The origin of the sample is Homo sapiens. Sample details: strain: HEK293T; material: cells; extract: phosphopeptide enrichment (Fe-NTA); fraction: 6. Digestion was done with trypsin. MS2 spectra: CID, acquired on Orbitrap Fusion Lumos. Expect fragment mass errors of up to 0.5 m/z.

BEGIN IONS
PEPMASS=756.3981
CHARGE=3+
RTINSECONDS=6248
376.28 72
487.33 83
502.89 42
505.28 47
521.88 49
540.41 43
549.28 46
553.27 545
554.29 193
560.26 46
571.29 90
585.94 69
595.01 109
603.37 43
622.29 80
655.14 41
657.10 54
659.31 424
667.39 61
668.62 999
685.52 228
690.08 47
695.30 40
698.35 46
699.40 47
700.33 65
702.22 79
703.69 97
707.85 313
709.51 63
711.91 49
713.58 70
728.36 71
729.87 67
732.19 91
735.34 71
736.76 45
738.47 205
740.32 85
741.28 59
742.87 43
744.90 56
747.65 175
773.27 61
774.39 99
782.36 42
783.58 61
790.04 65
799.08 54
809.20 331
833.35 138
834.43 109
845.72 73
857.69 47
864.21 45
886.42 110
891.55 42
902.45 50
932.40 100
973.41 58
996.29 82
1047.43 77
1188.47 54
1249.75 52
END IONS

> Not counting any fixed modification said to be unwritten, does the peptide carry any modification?
Yes. Reportable: a TMT 6/10/11-plex tag on the N-terminus and phosphorylation on S13.

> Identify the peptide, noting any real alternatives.
1. [+229.1629]-ELVSDLSSQFVIS[+79.9663]PPALR | 99%

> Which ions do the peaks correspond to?
y5 = 553.27 | y7 = 833.35 | y8 = 932.40 | y9 2+ = 540.41 | y13 2+ = 747.65 | b3 = 571.29 | b5 = 773.27 | b6 = 886.42 | b7 = 973.41 | b7 2+ = 487.33 | b9 = 1188.47 | b9 2+ = 595.01 | b10 2+ = 668.62 | b12 2+ = 774.39 | y6-H3PO4 = 622.29 | y6-H2O = 702.22 | y7-H3PO4 = 735.34 | b10-H2O 2+ = 659.31 | b13-H3PO4 2+ = 809.20 | y5 M+1 = 554.29

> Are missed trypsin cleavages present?
None present.

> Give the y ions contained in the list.
y5, y7, y8, y9 and y13.

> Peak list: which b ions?
b3, b5, b6, b7, b9, b10 and b12.

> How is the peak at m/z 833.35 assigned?
mz=833.35; ion=y7; description=the last 7 residues (ISPPALR), charge 1+